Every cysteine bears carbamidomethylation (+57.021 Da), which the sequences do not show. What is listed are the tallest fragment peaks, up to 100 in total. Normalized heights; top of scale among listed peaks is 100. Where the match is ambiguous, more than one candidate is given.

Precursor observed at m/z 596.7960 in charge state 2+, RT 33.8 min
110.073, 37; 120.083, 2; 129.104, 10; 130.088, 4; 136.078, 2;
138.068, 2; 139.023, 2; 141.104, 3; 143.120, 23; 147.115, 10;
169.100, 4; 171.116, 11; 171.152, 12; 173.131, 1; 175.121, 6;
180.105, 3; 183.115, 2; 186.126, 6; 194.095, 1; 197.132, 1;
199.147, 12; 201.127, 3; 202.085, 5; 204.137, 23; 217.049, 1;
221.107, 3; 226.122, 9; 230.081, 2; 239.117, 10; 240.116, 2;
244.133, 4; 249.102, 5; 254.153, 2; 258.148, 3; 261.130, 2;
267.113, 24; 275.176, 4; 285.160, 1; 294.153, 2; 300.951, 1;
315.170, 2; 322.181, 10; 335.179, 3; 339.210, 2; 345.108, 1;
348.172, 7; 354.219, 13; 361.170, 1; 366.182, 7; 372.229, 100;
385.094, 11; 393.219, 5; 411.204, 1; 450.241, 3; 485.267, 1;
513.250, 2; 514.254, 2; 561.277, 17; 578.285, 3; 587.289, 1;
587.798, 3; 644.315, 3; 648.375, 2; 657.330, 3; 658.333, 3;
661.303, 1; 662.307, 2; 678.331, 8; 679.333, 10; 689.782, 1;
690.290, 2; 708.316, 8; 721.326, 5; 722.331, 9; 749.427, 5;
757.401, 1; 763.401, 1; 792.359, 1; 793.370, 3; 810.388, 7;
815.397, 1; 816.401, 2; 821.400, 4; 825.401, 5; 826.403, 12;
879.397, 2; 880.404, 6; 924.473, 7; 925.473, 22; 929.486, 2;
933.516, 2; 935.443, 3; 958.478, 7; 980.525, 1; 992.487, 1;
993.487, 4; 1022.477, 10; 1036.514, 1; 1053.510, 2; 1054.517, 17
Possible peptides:
1. AVSNIM(+15.99)PEGMK [very high]
Mods: oxidation on M6
Formula: C49H85N13O17S2
Protein: asparagine synthase (glutamine-hydrolyzing) (asnB, A0A1D2LRT6)
Residues: 397-407
Labelled peaks: 147.12 y1 | 335.18 y3 | 561.28 y5 | 708.32 y6 | 821.40 y7 | 411.20 y7²⁺ | 935.44 y8 | 1022.48 y9 | 171.12 b2 | 258.15 b3 | 129.10 y1-H2O | 130.09 y1-NH3 | 261.13 y2-NH3 | 644.32 y6-CH4SO | 757.40 y7-CH4SO | 958.48 y9-CH4SO | 143.12 a2
Likely also present: HEVFPYNER, 2+, precursor 595.79. Ions: 175.12 y1 | 267.11 b2 | 366.18 b3 | 513.25 b4 | 678.33 y5 | 825.40 y6 | 924.47 y7 | 1053.51 y8

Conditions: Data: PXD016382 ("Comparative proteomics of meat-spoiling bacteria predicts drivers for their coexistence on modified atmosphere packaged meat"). Conditions of this sample: material: bacterial cells; medium: meat simulation medium; time: exponential growth phase. Digestion was done with trypsin. Fragment spectra were generated by HCD and measured on Q Exactive HF-X.